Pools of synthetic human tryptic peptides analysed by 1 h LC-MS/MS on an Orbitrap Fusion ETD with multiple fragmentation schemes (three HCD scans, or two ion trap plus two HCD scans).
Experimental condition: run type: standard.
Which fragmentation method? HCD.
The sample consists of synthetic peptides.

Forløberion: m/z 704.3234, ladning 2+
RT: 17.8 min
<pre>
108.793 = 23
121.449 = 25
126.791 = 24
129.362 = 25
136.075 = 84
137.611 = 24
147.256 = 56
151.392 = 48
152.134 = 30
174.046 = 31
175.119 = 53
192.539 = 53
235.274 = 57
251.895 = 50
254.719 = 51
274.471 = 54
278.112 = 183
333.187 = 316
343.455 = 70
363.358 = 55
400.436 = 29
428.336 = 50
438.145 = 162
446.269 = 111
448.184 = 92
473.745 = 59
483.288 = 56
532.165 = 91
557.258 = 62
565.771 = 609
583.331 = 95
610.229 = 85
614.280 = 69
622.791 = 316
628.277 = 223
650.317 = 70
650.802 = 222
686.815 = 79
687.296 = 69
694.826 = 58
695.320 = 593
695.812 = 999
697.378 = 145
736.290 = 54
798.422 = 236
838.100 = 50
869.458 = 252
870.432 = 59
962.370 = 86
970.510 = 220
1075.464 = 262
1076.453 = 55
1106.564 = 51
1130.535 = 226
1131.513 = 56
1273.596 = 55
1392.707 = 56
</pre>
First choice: YNC[+57.0215]TATNHIGTR 99%
Modifications: carbamidomethylation on C3 | Molecular formula: C57H90N20O20S | Calculated mass: 1406.6361 Da
Fragment ions: 136.08 (Imm-Y), 175.12 (y1), 278.11 (b2), 333.19 (y3), 438.15 (b3), 446.27 (y4), 557.26 (y10-17^2), 565.77 (y10^2), 583.33 (y5), 610.23 (b5), 614.28 (y11-17^2), 622.79 (y11^2), 695.32 (p-18^2), 695.81 (p-17^2), 697.38 (y6), 798.42 (y7), 869.46 (y8), 962.37 (b8), 970.51 (y9), 1075.46 (b9), 1130.54 (y10)